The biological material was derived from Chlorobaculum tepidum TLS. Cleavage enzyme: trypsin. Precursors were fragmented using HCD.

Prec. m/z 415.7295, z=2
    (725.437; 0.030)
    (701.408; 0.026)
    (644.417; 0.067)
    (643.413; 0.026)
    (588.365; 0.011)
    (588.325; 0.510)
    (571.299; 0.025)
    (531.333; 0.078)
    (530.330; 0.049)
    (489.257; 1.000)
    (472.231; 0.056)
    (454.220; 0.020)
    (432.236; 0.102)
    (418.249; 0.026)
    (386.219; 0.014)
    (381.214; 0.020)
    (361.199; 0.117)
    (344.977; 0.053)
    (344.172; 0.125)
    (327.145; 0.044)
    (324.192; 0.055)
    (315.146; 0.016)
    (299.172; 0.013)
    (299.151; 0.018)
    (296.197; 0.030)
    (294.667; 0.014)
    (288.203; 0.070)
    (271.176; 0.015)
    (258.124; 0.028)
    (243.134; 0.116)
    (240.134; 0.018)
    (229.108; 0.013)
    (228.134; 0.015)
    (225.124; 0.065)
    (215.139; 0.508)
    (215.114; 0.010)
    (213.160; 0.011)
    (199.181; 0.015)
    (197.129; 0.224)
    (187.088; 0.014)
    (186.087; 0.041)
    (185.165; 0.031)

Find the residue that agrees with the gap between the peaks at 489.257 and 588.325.
The gap is 99.068, which matches valine (V), residue mass 99.068.

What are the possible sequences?
ELVGAWR
How sure: 99%
Next best: nothing close

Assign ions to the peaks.
y2 361.199, y3 432.236, y4 489.257, y5 588.325, y5++ 294.667, y6 701.408, b2 243.134, y2-NH3 344.172, y4-NH3 472.231, y5-NH3 571.299, b2-H2O 225.124, b3-H2O 324.192, b4-H2O 381.214, a2 215.139, internal LV-CO 185.165, internal LV 213.160, internal VGA 228.134, internal AW 258.124, internal GAW 315.146